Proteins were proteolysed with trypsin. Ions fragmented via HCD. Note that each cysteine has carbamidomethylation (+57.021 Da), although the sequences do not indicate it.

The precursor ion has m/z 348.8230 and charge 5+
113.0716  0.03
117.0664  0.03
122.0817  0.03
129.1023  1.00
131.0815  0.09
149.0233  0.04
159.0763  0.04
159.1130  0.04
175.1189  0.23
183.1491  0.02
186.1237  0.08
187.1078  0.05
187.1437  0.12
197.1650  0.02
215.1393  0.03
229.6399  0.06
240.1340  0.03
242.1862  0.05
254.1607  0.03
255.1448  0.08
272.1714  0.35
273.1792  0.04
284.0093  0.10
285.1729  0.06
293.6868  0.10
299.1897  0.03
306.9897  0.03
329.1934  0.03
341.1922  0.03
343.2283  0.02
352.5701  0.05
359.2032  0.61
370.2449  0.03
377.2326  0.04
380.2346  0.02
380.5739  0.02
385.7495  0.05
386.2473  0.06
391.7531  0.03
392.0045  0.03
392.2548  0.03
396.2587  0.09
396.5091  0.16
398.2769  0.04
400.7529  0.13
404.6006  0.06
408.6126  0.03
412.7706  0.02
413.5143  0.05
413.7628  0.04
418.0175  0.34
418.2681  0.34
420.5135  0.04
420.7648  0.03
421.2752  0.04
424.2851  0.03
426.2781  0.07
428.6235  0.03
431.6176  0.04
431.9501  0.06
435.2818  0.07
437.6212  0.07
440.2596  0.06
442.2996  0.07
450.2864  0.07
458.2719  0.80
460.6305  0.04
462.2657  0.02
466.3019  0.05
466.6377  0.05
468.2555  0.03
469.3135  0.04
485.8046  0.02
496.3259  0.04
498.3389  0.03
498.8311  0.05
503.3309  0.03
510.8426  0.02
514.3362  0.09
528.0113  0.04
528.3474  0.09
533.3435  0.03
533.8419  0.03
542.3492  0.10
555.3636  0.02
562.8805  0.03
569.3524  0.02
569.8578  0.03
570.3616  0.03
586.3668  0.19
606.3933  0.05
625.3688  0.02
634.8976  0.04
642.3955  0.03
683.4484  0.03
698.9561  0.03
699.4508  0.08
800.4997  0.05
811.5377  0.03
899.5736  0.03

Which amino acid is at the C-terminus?
Arginine (R).

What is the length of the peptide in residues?
16 amino acid residues.

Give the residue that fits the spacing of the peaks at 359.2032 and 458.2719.
Observed difference: 99.0687. Matching residue: valine (V). Residue mass: 99.0684.

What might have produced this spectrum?
ASGKKLQKVTLKVSPR, probability 0.99

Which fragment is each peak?
175.1189 y(1), 272.1714 y(2), 359.2032 y(3), 458.2719 y(4), 229.6399 y(4)²⁺, 586.3668 y(5), 293.6868 y(5)²⁺, 699.4508 y(6), 800.4997 y(7), 400.7529 y(7)²⁺, 899.5736 y(8), 450.2864 y(8)²⁺, 514.3362 y(9)²⁺, 343.2283 y(9)³⁺, 698.9561 y(12)²⁺, 466.3019 y(12)³⁺, 528.0113 y(14)³⁺, 159.0763 b(2), 254.1607 y(2)-H2O, 255.1448 y(2)-NH3, 341.1922 y(3)-H2O, 440.2596 y(4)-H2O, 285.1729 y(5)-NH3²⁺, 569.3524 b(11)-NH3²⁺, 131.0815 a(2), 159.1130 internal VS-CO, 186.1237 internal GK, 187.1078 internal VS, 187.1437 internal TL-CO, 215.1393 internal TL, 242.1862 internal KL, 370.2449 internal KLQ, 442.2996 internal KVTL, 469.3135 internal LQKV, 498.3389 internal KKLQ, 466.6377 y(12)³⁺ isotope, 569.8578 b(11)-NH3²⁺ isotope, 570.3616 b(11)-NH3²⁺ 2nd isotope

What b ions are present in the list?
b2.

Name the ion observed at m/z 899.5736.
The annotation at m/z 899.5736 is y(8), which stands for the last 8 residues (VTLKVSPR), charge 1+.